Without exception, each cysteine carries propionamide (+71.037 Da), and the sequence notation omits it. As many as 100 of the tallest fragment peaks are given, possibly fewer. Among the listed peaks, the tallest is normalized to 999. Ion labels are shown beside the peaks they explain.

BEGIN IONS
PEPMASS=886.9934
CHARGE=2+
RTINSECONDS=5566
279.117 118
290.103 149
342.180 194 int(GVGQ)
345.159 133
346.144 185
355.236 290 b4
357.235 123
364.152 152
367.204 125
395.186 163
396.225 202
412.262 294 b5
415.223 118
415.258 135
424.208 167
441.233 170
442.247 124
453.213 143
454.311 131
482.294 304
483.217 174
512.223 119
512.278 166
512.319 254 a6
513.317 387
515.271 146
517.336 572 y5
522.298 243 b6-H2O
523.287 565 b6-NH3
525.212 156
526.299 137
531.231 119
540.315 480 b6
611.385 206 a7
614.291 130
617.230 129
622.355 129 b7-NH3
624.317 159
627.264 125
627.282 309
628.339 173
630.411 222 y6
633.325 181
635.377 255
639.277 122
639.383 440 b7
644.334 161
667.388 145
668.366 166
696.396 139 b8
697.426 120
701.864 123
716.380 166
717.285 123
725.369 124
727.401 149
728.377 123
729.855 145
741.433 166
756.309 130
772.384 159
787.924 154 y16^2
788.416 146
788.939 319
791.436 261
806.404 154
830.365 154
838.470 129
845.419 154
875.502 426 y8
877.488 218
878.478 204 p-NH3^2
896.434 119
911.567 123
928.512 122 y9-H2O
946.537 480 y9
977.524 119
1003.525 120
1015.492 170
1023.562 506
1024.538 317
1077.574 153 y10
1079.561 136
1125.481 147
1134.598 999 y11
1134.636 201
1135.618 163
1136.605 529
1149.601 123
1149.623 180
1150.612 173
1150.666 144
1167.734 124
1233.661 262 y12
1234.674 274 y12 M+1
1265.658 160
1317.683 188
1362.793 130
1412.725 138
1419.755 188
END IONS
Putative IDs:
#1 VVGVGQVGMACAISILGK, 0.99
PTMs: only the fixed ones
Monoisotopic mass: 1771.9688 Da
Precursor error: +1.9 ppm
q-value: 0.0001
Protein: L-lactate dehydrogenase B chain (LDHB, P07195)
Organism: Homo sapiens
Order taken from the database: G3-V4, C11-A12, S14-K18

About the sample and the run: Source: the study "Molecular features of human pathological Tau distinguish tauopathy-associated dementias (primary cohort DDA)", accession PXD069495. The material is from Homo sapiens. Sample details: material: cerebral cortex; clinical group: Alzheimer disease; extract: sarkosyl-insoluble fraction. Protein cleavage by trypsin. Spectra from timsTOF Pro.